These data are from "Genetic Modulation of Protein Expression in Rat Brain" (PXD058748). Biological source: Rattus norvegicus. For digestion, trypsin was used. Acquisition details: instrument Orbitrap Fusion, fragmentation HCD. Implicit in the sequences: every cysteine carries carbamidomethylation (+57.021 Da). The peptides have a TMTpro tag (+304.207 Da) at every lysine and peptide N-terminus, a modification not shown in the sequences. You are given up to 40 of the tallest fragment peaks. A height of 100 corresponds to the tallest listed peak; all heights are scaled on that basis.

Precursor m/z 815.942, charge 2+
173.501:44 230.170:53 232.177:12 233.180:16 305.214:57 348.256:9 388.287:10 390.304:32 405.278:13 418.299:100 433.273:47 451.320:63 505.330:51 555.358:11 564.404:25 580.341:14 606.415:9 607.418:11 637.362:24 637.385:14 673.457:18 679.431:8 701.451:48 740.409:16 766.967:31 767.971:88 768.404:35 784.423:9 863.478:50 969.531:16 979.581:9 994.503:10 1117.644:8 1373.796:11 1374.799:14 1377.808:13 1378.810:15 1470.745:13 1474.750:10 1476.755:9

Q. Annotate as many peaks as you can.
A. y1 (451.320), y3 (637.385), y5 (863.478), b1 (433.273), b2 (580.341), b3 (637.362), b4 (768.404), b6 (994.503), a1 (405.278), a4 (740.409), whole tag (305.214)

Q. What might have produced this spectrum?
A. QFGMPEGEK
Confidence in the match: confident

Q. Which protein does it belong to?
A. TBC1 domain family member 9B (Tbc1d9b, F1LRL4), residues 147 to 155; the same sequence is also encoded elsewhere (other genes: 1).

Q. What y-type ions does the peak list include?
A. y1, y3 and y5.

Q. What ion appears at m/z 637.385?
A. What appears at m/z 637.385 is y3, namely the last 3 residues (GEK), charge 1+.

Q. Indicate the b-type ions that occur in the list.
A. b1, b2, b3, b4 and b6.